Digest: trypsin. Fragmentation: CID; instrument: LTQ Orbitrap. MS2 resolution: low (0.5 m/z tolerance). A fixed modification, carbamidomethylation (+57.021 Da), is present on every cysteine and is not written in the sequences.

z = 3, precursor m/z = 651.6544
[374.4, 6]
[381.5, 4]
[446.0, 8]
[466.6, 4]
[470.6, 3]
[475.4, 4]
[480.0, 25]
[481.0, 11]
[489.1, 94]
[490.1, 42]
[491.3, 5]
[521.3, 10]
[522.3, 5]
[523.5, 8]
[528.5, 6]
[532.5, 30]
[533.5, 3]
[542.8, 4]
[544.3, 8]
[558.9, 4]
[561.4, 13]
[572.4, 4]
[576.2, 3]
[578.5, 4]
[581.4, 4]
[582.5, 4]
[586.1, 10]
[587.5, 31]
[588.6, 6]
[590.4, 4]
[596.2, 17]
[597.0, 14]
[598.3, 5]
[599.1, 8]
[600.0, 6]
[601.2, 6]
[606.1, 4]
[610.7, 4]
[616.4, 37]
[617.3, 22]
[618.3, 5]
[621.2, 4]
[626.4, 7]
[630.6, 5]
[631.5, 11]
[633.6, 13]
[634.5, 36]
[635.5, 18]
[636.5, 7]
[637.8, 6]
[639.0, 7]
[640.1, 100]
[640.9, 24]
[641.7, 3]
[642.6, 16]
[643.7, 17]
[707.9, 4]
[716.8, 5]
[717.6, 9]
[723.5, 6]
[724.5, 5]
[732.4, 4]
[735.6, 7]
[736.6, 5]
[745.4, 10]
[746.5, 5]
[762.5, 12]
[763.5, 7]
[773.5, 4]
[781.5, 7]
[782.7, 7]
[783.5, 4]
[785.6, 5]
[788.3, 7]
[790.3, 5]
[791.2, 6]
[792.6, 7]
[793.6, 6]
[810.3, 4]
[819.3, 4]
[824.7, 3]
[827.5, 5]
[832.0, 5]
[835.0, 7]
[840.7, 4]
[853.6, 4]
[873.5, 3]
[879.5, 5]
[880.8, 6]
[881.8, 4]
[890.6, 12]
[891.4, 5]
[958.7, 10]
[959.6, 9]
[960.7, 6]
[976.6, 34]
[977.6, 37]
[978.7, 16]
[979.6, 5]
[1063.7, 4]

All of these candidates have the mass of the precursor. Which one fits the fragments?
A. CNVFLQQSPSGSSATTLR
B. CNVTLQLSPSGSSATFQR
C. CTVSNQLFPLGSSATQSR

Which one? A, CNVFLQQSPSGSSATTLR. b and y ions that find a matching peak: 18 for A, 7 for B and 4 for C.

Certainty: 0.99
Matched peaks: 374.4 b3+ | 446.0 b7++ | 480.0 y10-H2O++ | 489.1 y10++ | 521.3 b4+ | 532.5 y11++ | 544.3 y5-NH3+ | 561.4 y5+ | 616.4 b5-H2O+ | 631.5 y6-NH3+ | 634.5 b5+ | 635.5 b5+ M+1 | 735.6 y7+ | 745.4 b6-NH3+ | 746.5 b6-NH3+ M+1 | 762.5 b6+ | 763.5 b6+ M+1 | 792.6 y8+ | 879.5 y9+ | 890.6 b7+ | 891.4 b7+ M+1 | 958.7 y10-H2O+ | 976.6 y10+ | 977.6 b8+ | 978.7 b8+ M+1 | 1063.7 y11+